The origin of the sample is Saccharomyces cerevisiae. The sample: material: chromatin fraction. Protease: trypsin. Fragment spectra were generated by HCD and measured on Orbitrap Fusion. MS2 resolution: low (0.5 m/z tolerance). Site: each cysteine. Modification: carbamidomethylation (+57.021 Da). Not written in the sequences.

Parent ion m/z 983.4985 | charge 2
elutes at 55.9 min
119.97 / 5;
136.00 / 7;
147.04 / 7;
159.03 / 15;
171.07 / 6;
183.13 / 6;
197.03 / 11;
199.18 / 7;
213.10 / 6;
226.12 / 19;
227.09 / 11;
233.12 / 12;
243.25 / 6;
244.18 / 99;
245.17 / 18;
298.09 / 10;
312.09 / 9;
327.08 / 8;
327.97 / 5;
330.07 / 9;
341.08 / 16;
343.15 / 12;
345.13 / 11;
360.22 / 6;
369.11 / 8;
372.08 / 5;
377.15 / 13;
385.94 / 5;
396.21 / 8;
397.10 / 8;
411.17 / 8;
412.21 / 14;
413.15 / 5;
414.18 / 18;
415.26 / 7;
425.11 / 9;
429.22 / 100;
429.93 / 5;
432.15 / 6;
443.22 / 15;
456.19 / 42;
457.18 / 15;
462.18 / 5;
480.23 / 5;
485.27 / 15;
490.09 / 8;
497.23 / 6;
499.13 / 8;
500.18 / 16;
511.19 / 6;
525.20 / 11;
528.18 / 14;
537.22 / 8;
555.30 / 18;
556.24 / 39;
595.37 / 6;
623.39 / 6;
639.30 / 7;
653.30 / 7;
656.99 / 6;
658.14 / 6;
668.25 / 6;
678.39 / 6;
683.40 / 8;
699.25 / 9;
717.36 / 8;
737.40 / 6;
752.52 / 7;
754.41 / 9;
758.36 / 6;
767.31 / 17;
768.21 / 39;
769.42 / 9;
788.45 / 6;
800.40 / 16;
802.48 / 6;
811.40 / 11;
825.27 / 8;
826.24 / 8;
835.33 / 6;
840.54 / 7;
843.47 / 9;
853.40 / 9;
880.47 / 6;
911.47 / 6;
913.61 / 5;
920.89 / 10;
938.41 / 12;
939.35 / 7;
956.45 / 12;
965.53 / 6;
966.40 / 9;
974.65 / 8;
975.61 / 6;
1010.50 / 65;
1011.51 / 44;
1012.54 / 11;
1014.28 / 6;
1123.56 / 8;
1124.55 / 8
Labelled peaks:
y1 147.04
b2-H2O or y2-H2O 226.12
y2 244.18
b3-H2O 327.08
b3 345.13
b4-H2O 414.18
b4-H2O isotope 415.26
b4 432.15
y4 456.19
y4 isotope 457.18
b5-H2O 511.19
y5 555.30
b6-H2O 639.30
y7 699.25
y15++ 768.21
y8 800.40
y16++ 811.40
b8-H2O 825.27
b8 843.47
y9 913.61
b9-H2O 938.41
b9 956.45
precursor-H2O++ 974.65
y10 1010.50
y10 isotope 1011.51
y11 1123.56
Peptide: WGTSPQDALPITGSVPDPK
Estimated confidence: 0.99
Not ruled out: none found
Calculated monoisotopic mass: 1964.9844 Da | Mass error: -1.0 ppm | Share of listed intensity explained: 41% | Backbone bonds with an ion: 11 of 18 | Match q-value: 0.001 | Protein match: 3-isopropylmalate dehydratase (LEU1, P07264) | Protein's organism: Saccharomyces cerevisiae | Cleavage: one end was not made by the enzyme | Order not fixed by the main ion series: W1-T3, P5-A8, G13-S14, P16-D17